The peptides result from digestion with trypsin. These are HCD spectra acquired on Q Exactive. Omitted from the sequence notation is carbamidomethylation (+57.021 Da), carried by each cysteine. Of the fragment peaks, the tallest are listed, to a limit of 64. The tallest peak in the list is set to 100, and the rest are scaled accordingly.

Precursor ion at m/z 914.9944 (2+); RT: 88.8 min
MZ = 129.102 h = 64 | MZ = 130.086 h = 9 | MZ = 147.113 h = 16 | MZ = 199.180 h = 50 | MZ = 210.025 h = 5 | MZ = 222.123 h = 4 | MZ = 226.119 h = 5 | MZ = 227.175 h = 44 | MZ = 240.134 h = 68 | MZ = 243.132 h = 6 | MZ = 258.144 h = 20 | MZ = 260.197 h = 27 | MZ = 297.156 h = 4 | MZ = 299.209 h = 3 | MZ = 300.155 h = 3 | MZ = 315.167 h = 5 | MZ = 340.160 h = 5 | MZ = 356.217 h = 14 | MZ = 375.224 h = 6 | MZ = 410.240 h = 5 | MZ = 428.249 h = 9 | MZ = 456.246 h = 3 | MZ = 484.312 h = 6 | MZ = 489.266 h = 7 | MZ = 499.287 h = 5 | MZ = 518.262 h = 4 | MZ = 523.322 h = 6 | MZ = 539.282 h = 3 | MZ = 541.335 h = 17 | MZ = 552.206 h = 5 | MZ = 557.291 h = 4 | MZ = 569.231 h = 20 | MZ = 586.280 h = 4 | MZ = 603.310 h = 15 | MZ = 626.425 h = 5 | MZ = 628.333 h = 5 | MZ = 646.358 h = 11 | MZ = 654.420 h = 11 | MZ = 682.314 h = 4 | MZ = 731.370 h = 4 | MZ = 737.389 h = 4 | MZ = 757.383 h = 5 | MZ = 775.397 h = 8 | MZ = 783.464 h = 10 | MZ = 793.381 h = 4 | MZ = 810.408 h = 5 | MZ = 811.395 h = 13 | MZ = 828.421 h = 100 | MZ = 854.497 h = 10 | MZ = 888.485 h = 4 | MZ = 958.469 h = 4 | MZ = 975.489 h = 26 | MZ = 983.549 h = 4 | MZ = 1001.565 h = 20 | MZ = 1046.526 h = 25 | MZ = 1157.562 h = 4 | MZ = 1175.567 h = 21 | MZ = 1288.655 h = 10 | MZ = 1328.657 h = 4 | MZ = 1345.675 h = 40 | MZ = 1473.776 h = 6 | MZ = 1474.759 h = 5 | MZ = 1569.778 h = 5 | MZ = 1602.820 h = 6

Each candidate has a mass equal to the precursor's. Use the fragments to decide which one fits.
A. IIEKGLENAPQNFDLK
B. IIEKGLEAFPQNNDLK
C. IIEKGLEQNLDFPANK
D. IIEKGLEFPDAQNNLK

B
Compare the matched b and y ions: 17 for A, 24 for B, 14 for C and 16 for D.

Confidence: confident, 99%
Annotation: 129.102 = y1-H2O | 130.086 = y1-NH3 | 147.113 = y1 | 199.180 = a2 | 226.119 = internal-PQ | 227.175 = b2 | 240.134 = internal-EK-H2O | 243.132 = internal-IE | 258.144 = internal-EK | 260.197 = y2 | 297.156 = internal-EKG-H2O | 299.209 = internal-KGL | 300.155 = internal-GLE | 315.167 = internal-EKG | 340.160 = internal-PQN | 356.217 = b3 | 375.224 = y3 | 428.249 = internal-IEKG | 484.312 = b4 | 489.266 = y4 | 523.322 = b5-H2O | 541.335 = b5 | 569.231 = internal-PQNND | 586.280 = y5-NH3 | 603.310 = y5 | 626.425 = a6 | 654.420 = b6 | 682.314 = internal-PQNNDL | 731.370 = y6 | 737.389 = y13++ | 783.464 = b7 | 810.408 = y7-H2O | 811.395 = y7-NH3 | 828.421 = y7 | 854.497 = b8 | 958.469 = y8-NH3 | 975.489 = y8 | 983.549 = b9-H2O | 1001.565 = b9 | 1046.526 = y9 | 1157.562 = y10-H2O | 1175.567 = y10 | 1288.655 = y11 | 1328.657 = y12-NH3 | 1345.675 = y12 | 1473.776 = y13 | 1569.778 = b14 | 1602.820 = y14